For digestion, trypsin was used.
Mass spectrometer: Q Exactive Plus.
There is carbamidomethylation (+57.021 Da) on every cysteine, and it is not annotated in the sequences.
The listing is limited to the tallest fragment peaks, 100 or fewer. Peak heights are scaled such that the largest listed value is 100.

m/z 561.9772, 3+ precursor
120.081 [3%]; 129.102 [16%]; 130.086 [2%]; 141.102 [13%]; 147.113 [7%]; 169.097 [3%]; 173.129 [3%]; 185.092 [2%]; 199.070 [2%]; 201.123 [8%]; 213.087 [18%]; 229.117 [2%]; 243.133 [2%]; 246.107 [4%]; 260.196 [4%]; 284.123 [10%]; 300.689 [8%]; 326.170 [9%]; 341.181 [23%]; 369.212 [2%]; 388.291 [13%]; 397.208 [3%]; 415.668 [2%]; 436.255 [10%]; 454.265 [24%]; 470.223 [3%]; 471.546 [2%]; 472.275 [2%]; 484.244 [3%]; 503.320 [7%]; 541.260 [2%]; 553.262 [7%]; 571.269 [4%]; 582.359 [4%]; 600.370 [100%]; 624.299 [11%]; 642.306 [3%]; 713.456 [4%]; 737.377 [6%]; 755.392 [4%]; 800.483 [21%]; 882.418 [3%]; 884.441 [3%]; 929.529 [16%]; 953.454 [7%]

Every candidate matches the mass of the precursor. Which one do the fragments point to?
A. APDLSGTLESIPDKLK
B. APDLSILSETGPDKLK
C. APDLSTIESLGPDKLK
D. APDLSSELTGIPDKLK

A, which is APDLSGTLESIPDKLK.

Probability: 0.99
Fragment assignments: 147.11 y1, 260.20 y2, 388.29 y3, 503.32 y4, 600.37 y5, 300.69 y5^2+, 713.46 y6, 800.48 y7, 929.53 y8, 169.10 b2, 284.12 b3, 397.21 b4, 484.24 b5, 541.26 b6, 642.31 b7, 755.39 b8, 884.44 b9, 129.10 y1-18, 130.09 y1-17, 582.36 y5-18, 624.30 b7-18, 737.38 b8-18, 953.45 b10-18, 141.10 a2, 369.21 a4, 173.13 internal-LS-28, 185.09 internal-PD-28, 201.12 internal-LS, 213.09 internal-PD, 229.12 internal-DL, 243.13 internal-LE, 246.11 internal-SGT, 326.17 internal-PDL, 341.18 internal-PDK, 454.27 internal-IPDK, 470.22 internal-PDLSG, 571.27 internal-PDLSGT